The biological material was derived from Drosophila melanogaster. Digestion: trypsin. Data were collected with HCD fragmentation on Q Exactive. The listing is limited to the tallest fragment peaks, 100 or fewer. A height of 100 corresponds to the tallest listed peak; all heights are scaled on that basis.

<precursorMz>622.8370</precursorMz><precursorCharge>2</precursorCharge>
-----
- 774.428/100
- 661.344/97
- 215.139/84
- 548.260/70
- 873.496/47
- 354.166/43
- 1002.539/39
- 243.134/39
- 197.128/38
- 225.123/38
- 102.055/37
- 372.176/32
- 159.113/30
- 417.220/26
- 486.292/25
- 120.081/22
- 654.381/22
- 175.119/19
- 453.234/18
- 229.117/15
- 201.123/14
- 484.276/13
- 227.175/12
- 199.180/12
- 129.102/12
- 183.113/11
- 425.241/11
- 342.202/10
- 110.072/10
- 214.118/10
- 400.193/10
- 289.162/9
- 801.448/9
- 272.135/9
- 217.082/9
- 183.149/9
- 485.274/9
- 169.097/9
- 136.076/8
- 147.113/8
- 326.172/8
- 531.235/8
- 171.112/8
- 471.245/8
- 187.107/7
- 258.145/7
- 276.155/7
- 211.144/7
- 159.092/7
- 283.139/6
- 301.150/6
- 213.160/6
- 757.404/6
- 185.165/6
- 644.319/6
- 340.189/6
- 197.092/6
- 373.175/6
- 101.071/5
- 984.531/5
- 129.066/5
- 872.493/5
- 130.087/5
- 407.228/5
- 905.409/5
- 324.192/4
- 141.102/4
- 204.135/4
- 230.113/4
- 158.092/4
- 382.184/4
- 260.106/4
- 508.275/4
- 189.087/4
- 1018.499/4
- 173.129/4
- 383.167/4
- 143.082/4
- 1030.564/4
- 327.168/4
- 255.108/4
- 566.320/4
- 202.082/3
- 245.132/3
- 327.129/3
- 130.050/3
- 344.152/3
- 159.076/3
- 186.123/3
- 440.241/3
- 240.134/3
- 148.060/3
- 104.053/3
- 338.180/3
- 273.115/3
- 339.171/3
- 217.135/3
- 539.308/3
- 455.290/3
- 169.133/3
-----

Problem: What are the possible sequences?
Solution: ELEVLLMQNR
Match confidence: 99%

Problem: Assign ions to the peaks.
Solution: 175.119: y1, 289.162: y2, 417.220: y3, 548.260: y4, 661.344: y5, 774.428: y6, 873.496: y7, 1002.539: y8, 243.134: b2, 372.176: b3, 471.245: b4, 158.092: y1-NH3, 272.135: y2-NH3, 400.193: y3-NH3, 531.235: y4-NH3, 644.319: y5-NH3, 757.404: y6-NH3, 984.531: y8-H2O, 225.123: b2-H2O, 354.166: b3-H2O, 453.234: b4-H2O, 566.320: b5-H2O, 102.055: a1, 215.139: a2, 185.165: internal VL-CO, 199.180: internal LL-CO, 201.123: internal EV-CO, 213.160: internal VL, 217.135: internal LM-CO, 227.175: internal LL, 229.117: internal EV, 245.132: internal LM, 260.106: internal MQ, 324.192: internal LEV-H2O, 342.202: internal LEV, 101.071: imm. Q, 104.053: imm. M

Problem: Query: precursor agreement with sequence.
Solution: Referenced to the computed m/z of 622.8370, the error is 0.0 ppm.

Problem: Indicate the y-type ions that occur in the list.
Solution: y1, y2, y3, y4, y5, y6, y7 and y8.